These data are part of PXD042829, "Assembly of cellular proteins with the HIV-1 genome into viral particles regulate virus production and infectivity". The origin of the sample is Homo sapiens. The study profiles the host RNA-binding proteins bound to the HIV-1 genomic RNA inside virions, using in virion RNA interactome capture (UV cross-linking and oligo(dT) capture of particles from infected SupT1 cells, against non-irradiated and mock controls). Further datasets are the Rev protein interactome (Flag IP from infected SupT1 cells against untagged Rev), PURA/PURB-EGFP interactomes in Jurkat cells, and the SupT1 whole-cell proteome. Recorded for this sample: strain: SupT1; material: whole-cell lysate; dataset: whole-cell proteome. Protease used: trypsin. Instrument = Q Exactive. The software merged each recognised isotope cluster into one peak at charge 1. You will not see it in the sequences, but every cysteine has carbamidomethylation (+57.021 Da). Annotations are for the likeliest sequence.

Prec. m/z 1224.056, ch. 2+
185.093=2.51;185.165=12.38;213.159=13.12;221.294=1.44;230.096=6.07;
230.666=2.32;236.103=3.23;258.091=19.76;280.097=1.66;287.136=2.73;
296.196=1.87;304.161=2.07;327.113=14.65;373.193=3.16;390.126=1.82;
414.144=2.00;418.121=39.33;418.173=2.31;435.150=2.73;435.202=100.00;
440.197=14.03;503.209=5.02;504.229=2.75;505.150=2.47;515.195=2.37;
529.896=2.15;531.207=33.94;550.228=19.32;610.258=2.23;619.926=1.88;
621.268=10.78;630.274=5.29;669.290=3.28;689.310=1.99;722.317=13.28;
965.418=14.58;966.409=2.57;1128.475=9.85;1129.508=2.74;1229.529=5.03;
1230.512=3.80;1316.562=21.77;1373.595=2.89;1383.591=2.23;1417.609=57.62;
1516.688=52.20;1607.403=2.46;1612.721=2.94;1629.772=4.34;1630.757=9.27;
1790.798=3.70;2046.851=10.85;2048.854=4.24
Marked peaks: y2 +ER 304.161, y3 +M 435.202, y4 +N(+0.98) 550.228, y5 +A 621.268, y6 +T 722.317, y8 +GW 965.418, y9 +Y 1128.475, y10 +T 1229.529, y11 +S 1316.562, y12 +T 1417.609, y13 +V 1516.688, y14 +I 1629.772, y17 +PCC 2046.851, b2 +LV 213.159, y2-NH3 287.136, y3-NH3 418.173, y14-NH3 1612.721, y16-H2O^2 966.409, b3-H2O 296.196, a2 185.165, internal SP 185.093, internal PC-CO 230.096, internal PC 258.091, internal CIV 373.193, internal PCC 418.121, internal PCCI 531.207, internal PCCIV 630.274
Likeliest peptide: LVTSPCCIVTSTYGWTAN(+0.98)MER, 0.99
Explained intensity: 83%
Cleavages seen: 14 of 20
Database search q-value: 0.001
Source protein: Heat shock protein HSP 90-alpha (HSP90AA1, P07900)
Protein's organism: Homo sapiens